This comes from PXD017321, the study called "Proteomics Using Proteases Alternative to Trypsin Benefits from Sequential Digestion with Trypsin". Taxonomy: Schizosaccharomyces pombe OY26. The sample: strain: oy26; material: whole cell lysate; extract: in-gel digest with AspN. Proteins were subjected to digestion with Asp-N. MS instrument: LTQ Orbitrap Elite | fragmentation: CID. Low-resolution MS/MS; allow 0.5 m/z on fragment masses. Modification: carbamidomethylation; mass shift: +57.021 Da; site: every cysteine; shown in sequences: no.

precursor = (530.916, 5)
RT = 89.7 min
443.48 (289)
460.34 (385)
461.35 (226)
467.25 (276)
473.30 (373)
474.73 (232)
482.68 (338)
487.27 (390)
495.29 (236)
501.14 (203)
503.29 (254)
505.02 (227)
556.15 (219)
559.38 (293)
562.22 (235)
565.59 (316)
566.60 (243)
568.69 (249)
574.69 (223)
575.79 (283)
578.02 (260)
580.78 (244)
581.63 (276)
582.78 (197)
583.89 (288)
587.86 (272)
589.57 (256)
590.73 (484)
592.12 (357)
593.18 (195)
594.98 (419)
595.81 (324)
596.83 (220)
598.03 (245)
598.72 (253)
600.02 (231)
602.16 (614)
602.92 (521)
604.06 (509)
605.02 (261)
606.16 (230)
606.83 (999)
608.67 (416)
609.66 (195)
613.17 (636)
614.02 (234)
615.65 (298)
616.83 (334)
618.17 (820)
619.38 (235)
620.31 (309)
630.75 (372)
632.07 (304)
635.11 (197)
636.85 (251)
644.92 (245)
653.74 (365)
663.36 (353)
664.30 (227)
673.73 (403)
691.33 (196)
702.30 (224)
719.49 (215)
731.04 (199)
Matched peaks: 653.74 y12(2+)
Possible sequences:
1) DKFLKAIKKSSVVEEVLKFATAKA: 90%
Modified residues: none
Calculated monoisotopic mass: 2649.5469 Da
Bonds covered: 1 of 23
Protein: DNA topoisomerase 2 (top2, P08096)
Taxon: Schizosaccharomyces pombe
Neutral mass: 2649.544 Da
Order not shown by the fragments: D1-V12, V13-A24